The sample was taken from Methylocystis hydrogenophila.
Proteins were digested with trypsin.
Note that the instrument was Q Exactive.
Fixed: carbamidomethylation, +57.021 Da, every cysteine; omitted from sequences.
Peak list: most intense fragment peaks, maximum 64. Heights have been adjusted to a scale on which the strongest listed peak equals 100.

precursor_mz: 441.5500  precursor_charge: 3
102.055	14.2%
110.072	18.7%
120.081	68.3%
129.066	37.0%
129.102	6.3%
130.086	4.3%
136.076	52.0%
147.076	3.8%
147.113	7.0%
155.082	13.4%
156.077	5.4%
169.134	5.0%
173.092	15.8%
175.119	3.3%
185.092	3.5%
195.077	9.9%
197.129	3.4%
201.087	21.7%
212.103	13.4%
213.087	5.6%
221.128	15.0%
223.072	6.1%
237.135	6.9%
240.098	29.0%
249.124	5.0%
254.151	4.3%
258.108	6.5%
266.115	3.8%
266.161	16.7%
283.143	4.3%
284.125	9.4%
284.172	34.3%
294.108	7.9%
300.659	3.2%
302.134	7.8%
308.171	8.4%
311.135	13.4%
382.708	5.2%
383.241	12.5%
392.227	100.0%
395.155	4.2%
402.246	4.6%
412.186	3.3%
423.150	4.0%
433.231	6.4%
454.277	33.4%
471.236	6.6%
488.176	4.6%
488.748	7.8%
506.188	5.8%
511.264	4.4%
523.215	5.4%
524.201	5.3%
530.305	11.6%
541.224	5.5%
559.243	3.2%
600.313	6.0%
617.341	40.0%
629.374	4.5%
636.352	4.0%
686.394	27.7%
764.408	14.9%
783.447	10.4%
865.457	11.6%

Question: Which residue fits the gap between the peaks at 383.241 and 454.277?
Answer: They sit 71.036 apart, and that matches alanine (A) (residue mass 71.037).

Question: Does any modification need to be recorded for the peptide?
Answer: Modifications to report: none.

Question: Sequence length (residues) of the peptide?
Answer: A total of 11 residues.

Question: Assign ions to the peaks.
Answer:
- 147.113: y1 +K
- 284.172: y2 +H
- 383.241: y3 +V
- 454.277: y4 +A
- 617.341: y5 +Y
- 764.408: y6 +F
- 382.708: y6++
- 865.457: y7 +T
- 433.231: y7++
- 258.108: b2 +EQ
- 129.102: y1-H2O
- 130.086: y1-NH3
- 266.161: y2-H2O
- 600.313: y5-NH3
- 300.659: y5-NH3++
- 488.748: y8-H2O++
- 240.098: b2-H2O
- 311.135: b3-H2O
- 541.224: b5-H2O
- 102.055: a1
- 173.092: int(AE-CO)
- 201.087: int(AE)
- 221.128: int(TF-CO)
- 237.135: int(VH)
- 249.124: int(TF)
- 284.125: int(AET-H2O)
- 302.134: int(AET)
- 308.171: int(AVH)
- 412.186: int(TFY)
- 471.236: int(YAVH)
- 110.072: Imm-H
- 120.081: Imm-F
- 136.076: Imm-Y

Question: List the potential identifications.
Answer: EQAETFYAVHK [very high]
Likely also present: VPGVQINR (2+, m/z 441.76): y1 175.119, b2 197.129, b3 254.151, y3 402.246, y4 530.305, y5 629.374, y6 686.394, y7 783.447